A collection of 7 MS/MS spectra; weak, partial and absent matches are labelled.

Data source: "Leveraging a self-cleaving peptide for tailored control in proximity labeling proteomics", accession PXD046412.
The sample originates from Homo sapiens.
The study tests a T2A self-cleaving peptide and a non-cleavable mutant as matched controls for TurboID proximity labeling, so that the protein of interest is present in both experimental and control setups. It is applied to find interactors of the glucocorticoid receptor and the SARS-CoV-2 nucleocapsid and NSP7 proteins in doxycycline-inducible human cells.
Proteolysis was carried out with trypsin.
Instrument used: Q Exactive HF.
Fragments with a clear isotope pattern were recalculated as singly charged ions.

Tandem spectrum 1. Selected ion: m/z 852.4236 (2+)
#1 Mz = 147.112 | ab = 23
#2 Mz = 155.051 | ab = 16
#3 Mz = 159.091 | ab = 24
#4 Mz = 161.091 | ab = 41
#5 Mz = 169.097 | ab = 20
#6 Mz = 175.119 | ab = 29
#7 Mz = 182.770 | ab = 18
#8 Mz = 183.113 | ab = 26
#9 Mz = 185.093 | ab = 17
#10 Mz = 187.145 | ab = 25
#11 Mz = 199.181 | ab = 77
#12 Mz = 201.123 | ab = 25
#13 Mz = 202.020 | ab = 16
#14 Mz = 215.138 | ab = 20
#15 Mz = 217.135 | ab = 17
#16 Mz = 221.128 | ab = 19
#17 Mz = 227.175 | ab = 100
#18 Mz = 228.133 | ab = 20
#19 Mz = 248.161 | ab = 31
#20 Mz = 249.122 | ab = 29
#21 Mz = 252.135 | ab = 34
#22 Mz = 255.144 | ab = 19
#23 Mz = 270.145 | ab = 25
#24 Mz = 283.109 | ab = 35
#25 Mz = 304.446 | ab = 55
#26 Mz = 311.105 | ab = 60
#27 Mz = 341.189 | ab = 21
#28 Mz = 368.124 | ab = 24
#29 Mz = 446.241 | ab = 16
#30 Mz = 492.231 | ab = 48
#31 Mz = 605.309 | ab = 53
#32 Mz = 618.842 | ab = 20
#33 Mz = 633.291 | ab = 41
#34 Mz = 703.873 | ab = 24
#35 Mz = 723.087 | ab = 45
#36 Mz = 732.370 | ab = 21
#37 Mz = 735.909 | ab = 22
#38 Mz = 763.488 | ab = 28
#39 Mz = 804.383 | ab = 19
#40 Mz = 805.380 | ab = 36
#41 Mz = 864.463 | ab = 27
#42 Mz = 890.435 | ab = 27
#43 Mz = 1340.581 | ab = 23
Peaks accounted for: no ion series assigned
Sequence: no reliable match

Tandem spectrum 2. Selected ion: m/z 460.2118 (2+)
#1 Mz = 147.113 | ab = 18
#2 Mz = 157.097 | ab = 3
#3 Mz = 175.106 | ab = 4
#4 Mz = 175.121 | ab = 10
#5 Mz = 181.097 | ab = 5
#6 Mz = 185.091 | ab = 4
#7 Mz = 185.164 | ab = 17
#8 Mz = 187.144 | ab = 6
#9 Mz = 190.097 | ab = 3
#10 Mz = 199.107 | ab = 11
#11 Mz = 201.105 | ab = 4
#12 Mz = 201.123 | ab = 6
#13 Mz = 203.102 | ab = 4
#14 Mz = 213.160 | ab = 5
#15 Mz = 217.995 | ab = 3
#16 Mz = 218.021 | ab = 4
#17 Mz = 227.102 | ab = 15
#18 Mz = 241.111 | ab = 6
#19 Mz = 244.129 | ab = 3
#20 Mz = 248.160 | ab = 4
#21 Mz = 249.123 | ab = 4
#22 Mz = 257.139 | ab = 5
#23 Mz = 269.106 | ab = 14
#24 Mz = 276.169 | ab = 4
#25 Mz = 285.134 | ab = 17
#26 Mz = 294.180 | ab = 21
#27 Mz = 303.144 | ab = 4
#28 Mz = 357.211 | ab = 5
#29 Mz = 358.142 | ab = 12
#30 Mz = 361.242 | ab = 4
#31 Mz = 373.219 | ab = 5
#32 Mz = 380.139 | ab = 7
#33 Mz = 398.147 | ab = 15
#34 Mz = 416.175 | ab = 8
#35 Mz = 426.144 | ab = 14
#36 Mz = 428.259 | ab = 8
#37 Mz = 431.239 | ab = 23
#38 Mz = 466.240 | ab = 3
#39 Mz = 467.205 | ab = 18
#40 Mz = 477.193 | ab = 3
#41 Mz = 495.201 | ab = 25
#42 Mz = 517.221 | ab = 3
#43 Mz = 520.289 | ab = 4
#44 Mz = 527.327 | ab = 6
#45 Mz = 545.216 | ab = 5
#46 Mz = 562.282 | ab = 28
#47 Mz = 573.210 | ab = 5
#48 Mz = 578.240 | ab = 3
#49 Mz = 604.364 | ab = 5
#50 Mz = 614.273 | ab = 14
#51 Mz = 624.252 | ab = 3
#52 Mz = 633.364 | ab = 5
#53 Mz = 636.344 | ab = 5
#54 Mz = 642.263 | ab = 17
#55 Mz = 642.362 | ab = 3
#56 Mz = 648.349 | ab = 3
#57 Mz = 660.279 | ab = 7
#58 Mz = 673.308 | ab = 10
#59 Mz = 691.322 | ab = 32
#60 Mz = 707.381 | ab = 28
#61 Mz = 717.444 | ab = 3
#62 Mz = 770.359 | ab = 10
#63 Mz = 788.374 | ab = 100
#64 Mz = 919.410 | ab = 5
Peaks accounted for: y1 147.113 | y2 294.180 | y3 431.239 | y4 562.282 | y5 691.322 | y6 788.374 | b3 358.142 | y2-H2O 276.169 | y5-H2O 673.308 | y6-H2O 770.359 | a2 201.105 | precursor 919.410 | internal EMH-H2O 380.139 | internal EMH 398.147 | internal MHF 416.175 | internal PEMH 495.201 | internal EMHF 545.216
Sequence: MPEMHFK
Confidence: confident
Other contenders: none close
Molecular formula: C41H62N10O10S2
Bonds covered: 6 of 6
Taxon: Homo sapiens

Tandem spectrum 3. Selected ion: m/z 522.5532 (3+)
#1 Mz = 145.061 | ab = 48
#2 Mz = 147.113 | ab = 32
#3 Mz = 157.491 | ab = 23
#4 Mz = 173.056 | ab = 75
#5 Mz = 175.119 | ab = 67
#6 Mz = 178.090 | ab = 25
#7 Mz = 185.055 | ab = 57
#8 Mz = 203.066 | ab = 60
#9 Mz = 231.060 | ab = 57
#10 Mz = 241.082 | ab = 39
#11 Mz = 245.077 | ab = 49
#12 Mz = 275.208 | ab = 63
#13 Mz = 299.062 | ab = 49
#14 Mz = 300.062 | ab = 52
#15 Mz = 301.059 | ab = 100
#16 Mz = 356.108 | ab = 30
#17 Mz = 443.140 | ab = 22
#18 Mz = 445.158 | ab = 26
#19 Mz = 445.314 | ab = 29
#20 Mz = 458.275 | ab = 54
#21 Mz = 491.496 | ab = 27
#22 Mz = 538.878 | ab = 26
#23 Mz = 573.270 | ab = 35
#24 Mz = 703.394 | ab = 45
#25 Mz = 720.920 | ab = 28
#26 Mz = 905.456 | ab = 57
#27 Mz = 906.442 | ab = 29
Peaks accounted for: y1 147.113 | y2 275.208 | y4 445.314 | y6 703.394 | y8 905.456 | b2 173.056 | y10-H2O(2+) 573.270 | a2 145.061 | internal DEEA 445.158
Sequence: GDDDEESDEEAVKK
Confidence: fairly confident
Other contenders: none close
Molecular formula: C61H96N16O32
Bonds covered: 6 of 13
Taxon: Homo sapiens

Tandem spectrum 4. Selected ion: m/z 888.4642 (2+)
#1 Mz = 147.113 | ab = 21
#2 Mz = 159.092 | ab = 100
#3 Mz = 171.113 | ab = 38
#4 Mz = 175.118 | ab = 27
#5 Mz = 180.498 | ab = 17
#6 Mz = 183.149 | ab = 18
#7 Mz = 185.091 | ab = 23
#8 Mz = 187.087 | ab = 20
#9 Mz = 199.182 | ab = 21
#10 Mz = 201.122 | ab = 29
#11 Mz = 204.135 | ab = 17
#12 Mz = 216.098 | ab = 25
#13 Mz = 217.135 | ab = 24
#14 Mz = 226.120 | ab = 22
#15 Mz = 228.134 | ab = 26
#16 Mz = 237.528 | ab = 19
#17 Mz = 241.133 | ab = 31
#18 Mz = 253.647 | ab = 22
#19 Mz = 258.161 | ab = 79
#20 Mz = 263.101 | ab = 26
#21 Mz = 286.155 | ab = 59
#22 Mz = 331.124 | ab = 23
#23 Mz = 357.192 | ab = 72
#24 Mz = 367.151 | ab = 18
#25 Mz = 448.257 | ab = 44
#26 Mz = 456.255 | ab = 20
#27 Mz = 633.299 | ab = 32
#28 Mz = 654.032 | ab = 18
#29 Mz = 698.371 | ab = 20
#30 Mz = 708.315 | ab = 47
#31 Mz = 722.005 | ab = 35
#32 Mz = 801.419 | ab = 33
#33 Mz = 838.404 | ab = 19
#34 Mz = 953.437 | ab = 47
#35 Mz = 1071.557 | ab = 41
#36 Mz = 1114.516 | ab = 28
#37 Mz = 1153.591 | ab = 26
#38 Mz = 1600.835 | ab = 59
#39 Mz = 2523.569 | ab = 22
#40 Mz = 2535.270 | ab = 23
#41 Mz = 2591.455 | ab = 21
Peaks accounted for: no ion series assigned
Sequence: no confident match

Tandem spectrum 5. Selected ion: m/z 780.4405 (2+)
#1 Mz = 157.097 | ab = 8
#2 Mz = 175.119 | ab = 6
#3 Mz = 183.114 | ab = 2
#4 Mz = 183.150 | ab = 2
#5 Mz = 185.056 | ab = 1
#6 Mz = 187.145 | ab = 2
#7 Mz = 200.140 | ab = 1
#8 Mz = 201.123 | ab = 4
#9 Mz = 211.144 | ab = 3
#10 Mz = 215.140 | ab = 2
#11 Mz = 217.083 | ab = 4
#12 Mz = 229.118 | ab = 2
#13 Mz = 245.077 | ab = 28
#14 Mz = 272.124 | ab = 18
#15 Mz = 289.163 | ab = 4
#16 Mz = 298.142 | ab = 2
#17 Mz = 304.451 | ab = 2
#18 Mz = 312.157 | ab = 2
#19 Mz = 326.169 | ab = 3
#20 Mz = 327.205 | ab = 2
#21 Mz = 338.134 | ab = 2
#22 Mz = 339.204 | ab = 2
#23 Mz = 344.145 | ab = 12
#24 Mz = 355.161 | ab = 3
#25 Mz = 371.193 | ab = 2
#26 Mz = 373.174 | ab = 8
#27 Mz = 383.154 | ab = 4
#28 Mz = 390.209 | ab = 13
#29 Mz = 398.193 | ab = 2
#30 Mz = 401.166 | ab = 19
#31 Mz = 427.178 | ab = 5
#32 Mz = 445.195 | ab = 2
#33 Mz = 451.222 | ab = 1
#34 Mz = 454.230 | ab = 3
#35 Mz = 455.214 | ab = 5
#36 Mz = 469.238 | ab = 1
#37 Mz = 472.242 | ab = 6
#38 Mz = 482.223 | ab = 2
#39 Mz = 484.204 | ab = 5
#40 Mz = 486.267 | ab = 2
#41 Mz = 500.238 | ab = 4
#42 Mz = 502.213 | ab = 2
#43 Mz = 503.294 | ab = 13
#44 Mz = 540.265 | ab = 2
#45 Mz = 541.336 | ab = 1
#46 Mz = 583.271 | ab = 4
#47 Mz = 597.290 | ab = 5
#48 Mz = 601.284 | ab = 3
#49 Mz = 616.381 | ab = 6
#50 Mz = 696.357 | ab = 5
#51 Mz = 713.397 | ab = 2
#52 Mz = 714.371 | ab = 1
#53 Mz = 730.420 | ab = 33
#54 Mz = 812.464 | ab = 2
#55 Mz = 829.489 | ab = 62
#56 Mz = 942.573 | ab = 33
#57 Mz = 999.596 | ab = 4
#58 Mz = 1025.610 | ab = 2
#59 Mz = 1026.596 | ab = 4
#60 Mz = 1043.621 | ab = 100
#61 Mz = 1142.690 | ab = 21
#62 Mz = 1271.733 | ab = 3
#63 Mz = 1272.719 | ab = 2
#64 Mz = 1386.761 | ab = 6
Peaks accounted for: no ion series assigned
Sequence: none found

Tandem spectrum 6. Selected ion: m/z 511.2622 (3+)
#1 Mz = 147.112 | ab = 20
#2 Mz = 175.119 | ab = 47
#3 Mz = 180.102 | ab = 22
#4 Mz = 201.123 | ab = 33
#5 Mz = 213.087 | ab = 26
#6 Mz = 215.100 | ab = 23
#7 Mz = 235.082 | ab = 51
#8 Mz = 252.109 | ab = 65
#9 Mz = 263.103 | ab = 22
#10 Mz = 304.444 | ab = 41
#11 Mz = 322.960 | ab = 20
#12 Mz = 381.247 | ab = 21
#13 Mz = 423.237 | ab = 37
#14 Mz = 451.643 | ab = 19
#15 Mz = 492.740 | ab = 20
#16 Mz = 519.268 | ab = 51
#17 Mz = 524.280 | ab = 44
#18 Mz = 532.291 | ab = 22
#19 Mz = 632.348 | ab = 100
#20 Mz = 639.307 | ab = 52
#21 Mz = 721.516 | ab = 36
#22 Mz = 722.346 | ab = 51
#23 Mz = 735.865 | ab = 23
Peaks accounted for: no ion series assigned
Sequence: unassigned

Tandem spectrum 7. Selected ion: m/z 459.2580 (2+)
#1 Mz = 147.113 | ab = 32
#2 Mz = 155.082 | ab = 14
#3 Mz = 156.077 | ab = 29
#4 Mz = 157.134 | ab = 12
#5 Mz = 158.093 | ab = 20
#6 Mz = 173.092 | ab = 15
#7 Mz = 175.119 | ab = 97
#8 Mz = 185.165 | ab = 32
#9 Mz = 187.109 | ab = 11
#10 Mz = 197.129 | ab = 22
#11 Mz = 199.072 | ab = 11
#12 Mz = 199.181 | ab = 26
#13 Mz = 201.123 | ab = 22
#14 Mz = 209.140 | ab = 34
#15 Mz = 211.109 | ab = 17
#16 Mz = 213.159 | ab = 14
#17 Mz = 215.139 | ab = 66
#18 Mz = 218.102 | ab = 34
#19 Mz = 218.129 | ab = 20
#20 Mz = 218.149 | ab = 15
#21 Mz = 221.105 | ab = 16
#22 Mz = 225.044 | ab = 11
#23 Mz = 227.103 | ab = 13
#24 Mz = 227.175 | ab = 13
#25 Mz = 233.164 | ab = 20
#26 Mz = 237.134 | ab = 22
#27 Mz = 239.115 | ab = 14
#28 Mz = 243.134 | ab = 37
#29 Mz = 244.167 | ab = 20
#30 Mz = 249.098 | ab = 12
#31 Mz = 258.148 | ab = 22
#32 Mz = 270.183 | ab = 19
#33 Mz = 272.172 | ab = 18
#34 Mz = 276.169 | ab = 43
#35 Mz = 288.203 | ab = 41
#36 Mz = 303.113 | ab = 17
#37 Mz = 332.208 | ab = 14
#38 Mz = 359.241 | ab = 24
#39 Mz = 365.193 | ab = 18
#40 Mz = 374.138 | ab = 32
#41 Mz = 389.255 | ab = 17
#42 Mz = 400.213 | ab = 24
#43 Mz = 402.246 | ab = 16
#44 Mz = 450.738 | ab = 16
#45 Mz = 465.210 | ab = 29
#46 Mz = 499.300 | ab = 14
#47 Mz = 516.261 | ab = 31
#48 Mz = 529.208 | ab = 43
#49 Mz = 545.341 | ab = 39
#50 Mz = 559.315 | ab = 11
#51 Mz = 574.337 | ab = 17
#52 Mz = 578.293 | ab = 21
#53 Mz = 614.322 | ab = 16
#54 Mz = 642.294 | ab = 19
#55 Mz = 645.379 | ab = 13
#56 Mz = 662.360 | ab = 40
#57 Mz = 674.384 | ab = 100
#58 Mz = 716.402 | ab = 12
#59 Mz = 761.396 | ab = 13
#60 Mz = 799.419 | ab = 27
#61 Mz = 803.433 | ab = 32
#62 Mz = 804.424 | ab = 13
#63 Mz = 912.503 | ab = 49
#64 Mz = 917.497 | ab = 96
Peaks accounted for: no ion series assigned
Sequence: unassigned